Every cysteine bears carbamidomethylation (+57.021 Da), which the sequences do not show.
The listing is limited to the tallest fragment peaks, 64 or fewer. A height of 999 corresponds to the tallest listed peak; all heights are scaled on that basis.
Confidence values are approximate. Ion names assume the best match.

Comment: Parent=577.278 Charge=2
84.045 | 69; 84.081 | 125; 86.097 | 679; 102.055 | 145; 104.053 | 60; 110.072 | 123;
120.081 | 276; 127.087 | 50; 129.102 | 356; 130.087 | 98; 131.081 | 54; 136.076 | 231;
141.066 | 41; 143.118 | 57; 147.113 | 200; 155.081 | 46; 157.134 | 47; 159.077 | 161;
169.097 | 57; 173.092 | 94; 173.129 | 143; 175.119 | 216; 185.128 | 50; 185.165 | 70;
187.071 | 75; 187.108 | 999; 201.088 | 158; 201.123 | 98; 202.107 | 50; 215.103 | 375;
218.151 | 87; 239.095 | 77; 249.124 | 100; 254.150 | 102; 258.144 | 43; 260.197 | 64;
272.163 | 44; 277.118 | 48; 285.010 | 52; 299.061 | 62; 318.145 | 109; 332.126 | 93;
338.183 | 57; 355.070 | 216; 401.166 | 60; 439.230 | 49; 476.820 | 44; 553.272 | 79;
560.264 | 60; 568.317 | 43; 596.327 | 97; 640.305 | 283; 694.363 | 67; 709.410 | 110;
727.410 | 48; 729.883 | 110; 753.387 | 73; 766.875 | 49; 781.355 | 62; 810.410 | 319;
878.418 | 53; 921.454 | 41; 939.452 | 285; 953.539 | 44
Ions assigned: 175.119 is y1, 338.183 is y2, 439.230 is y3, 553.272 is y4, 640.305 is y5, 753.387 is y6, 810.410 is y7, 939.452 is y8, 215.103 is b2, 401.166 is b4, 187.108 is a2, 159.077 is int. EG-CO, 173.129 is int. LS-CO, 187.071 is int. EG, 201.123 is int. LS, 258.144 is int. GLS, 84.045 is immonium E-H2O, 86.097 is immonium L/I, 102.055 is immonium E, 136.076 is immonium Y
ID: DVEGLSNTYR
Probability correct: 0.99
PTMs: none
Monoisotopic mass: 1152.5411 Da
Bonds covered: 8 of 9
Neutral mass: 1152.541 Da

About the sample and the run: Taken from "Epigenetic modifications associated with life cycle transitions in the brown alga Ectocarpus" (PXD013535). The sample analysed here came from Ectocarpus siliculosus. Recorded for this sample: strain: Ec32; material: histones from isolated nuclei; extract: acid-extracted histones, SDS-PAGE gel band, protease digest. The digesting enzyme was trypsin. Instrument = Q Exactive HF-X; fragmentation = HCD.